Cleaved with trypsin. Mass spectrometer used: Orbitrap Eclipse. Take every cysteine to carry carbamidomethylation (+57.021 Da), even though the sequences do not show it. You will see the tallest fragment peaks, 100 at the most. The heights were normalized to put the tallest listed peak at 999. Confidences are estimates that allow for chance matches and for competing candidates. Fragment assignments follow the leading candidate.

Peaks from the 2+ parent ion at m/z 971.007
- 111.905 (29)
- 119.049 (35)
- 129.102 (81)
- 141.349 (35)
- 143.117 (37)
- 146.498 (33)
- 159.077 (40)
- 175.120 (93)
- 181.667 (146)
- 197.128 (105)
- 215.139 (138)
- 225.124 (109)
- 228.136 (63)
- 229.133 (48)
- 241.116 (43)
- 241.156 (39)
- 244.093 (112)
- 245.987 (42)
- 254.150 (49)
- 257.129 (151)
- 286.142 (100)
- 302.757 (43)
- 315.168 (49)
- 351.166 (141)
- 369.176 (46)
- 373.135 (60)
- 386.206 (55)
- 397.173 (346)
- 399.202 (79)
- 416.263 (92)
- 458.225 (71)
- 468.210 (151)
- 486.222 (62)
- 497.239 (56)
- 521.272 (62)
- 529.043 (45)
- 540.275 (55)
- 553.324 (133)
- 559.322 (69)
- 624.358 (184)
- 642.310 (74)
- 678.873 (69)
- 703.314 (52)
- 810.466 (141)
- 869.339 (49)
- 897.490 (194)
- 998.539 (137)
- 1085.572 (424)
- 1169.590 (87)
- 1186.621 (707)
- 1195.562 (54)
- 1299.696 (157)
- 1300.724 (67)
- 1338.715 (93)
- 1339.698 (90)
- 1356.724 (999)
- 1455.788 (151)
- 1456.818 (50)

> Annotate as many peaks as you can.
y1	175.120
a2	215.139
b2-H2O	225.124
internal AVG	228.136
internal GDA	244.093
internal IGD	286.142
b4-H2O	397.173
y3	416.263
a5	458.225
b5-H2O	468.210
b5	486.222
y4	553.324
y5	624.358
b7	642.310
y13++	678.873
y7	810.466
y8	897.490
y9	998.539
y10	1085.572
y11-NH3	1169.590
y11	1186.621
y12	1299.696
y13-H2O	1338.715
y13-NH3	1339.698
y13	1356.724
y14	1455.788

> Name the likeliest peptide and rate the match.
1. EIGDAVGLTSTSSVAHQLR - 0.99

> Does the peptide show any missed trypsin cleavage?
No missed cleavages.

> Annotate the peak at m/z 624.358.
The signal at m/z 624.358 is annotated y5: the last 5 residues (AHQLR), charge 1+.

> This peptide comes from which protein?
LexA repressor (lexA, P9WHR7), residues 53 to 71.

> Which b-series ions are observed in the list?
b5 and b7.